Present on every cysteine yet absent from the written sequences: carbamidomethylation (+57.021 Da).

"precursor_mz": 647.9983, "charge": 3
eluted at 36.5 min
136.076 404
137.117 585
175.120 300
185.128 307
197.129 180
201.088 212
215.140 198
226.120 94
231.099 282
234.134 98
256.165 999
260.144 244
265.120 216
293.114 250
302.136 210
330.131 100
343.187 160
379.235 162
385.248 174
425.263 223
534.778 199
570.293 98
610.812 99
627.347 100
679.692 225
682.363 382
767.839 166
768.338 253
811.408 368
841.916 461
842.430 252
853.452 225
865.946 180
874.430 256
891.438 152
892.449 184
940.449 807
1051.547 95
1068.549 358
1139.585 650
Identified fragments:
175.120  y1
425.263  y3
682.363  y5
811.408  y6
940.449  y7
1068.549  y8
534.778  y8++
1139.585  y9
570.293  y9++
841.916  y14++
260.144  b2
874.430  b8
302.136  int(TEA)
330.131  int(EAE)
Candidates:
1. MKTEAELAKEEQEHLR 0.99
PTMs: none; Chemical formula: C81H136N24O29S; Monoisotopic mass: 1940.9626 Da; Precursor error: +5.4 ppm; Bonds covered: 8 of 15; From protein: Nucleolar protein 14 (NOP14, P78316); Residues: 272-287; Protein's organism: Homo sapiens; Measured neutral mass: 1940.973 Da

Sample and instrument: Origin (species): Homo sapiens. Sample conditions: material: cultured colon cancer cells; method: Q Exactive LC-MS/MS. Protease for the digest: trypsin. The experiment used HCD for fragmentation.